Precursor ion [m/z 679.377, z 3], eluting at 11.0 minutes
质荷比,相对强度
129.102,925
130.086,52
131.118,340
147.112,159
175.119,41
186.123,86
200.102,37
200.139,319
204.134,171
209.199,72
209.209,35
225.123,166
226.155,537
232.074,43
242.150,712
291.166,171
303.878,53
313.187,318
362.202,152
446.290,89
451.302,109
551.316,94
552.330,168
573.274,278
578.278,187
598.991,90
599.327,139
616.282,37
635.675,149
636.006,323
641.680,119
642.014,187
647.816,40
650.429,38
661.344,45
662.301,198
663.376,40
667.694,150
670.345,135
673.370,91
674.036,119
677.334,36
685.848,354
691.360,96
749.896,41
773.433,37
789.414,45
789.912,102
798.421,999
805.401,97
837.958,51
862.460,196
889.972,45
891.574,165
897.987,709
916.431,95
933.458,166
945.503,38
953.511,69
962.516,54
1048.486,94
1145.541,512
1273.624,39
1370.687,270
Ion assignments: 129.102 (y1-H2O) | 130.086 (y1-NH3) | 147.112 (y1) | 186.123 (y2-H2O) | 200.102 (QA internal) | 200.139 (AK internal) | 204.134 (y2) | 225.123 (b2-NH3) | 226.155 (KP internal) | 242.150 (b2) | 291.166 (y3) | 313.187 (b3) | 362.202 (y4) | 446.290 (b8²⁺) | 451.302 (KPKP internal) | 552.330 (b10²⁺) | 573.274 (y11²⁺) | 578.278 (y6) | 598.991 (y17³⁺) | 599.327 (y17³⁺ 13C) | 641.680 (y18³⁺) | 642.014 (y18³⁺ 13C) | 663.376 (PKPKPN[Deamidated] internal) | 677.334 (y13-NH3²⁺) | 685.848 (y13²⁺) | 691.360 (y7) | 749.896 (y14²⁺) | 773.433 (b14²⁺) | 789.414 (y15-H2O²⁺) | 789.912 (y15-NH3²⁺) | 798.421 (y15²⁺) | 805.401 (y8) | 837.958 (b15²⁺) | 862.460 (y16²⁺) | 891.574 (b8) | 897.987 (y17²⁺) | 916.431 (y9-NH3) | 933.458 (y9) | 945.503 (b18²⁺) | 953.511 (y18-NH3²⁺) | 1048.486 (y10) | 1145.541 (y11) | 1273.624 (y12) | 1370.687 (y13)
Candidate: IQAKPKPKPN[Deamidated]QNLSEASGK (prob. 99%)
PTMs: deamidation on N10
Chemical formula: C88H150N26O29
Monoisotopic mass: 2035.1062 Da
Share of listed intensity explained: 82%
Bond coverage: 18 of 18
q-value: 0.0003
Measured neutral mass: 2035.109 Da

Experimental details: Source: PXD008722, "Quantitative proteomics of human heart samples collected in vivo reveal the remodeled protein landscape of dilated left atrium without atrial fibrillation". Species of origin: Homo sapiens. Sample conditions: material: right atrium biopsy; clinical group: mitral valve regurgitation; fraction: 12. Digestion of the proteins employed trypsin. Fragmentation by HCD; spectra measured on Q Exactive.